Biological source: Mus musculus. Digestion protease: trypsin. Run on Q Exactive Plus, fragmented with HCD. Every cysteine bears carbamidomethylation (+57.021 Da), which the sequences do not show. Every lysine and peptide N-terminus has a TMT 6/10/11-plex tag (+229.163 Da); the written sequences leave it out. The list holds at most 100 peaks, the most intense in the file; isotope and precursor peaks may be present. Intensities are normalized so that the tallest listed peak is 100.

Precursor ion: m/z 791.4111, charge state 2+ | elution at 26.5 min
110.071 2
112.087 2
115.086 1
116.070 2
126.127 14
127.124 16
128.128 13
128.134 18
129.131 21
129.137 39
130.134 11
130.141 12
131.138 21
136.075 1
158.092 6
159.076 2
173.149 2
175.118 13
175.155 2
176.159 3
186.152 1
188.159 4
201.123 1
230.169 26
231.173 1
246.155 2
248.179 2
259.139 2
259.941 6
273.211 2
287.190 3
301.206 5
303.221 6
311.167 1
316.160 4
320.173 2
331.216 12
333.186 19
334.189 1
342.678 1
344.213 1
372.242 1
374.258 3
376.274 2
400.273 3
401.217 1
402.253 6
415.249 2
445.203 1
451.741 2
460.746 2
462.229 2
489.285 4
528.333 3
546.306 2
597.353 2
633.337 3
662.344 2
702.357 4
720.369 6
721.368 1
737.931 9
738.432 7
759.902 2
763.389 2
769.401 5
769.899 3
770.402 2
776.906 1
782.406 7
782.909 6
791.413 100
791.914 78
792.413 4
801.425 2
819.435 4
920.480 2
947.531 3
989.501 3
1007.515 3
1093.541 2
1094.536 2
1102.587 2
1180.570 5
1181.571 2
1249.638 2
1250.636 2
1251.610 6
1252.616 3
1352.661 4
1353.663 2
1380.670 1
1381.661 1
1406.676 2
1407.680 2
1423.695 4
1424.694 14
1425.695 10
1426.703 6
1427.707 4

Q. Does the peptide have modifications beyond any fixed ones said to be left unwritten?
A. No, nothing to report.

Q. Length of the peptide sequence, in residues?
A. Residues: 14.

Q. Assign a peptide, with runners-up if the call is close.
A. {"TASGSSVTSLEGTR": "high"}

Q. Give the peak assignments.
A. [(112.087, "immonium R-NH3"), (126.127, "reporter"), (127.124, "reporter"), (128.128, "reporter"), (128.134, "reporter"), (129.131, "reporter"), (129.137, "reporter"), (130.134, "reporter"), (130.141, "reporter"), (131.138, "reporter"), (158.092, "y1-NH3"), (159.076, "AS internal"), (175.118, "y1"), (201.123, "VT internal"), (230.169, "cleaved tag"), (231.173, "cleaved tag isotope"), (259.139, "y2-NH3"), (303.221, "a1"), (316.160, "y3-NH3"), (331.216, "b1"), (333.186, "y3"), (334.189, "y3 isotope"), (374.258, "a2"), (402.253, "b2"), (445.203, "y4-NH3"), (462.229, "y4"), (489.285, "b3"), (546.306, "b4"), (633.337, "b5"), (662.344, "y6"), (702.357, "b6-H2O"), (720.369, "b6"), (721.368, "b6 isotope"), (763.389, "y7"), (782.406, "p-H2O++"), (782.909, "p-H2O++ isotope"), (791.413, "p++"), (791.914, "p++ isotope"), (792.413, "p++ 2nd isotope"), (801.425, "b7-H2O"), (819.435, "b7"), (920.480, "b8"), (989.501, "b9-H2O"), (1007.515, "b9"), (1093.541, "y11"), (1094.536, "y11 isotope"), (1102.587, "b10-H2O"), (1180.570, "y12"), (1181.571, "y12 isotope"), (1249.638, "b11"), (1250.636, "b11 isotope"), (1251.610, "y13"), (1252.616, "y13 isotope")]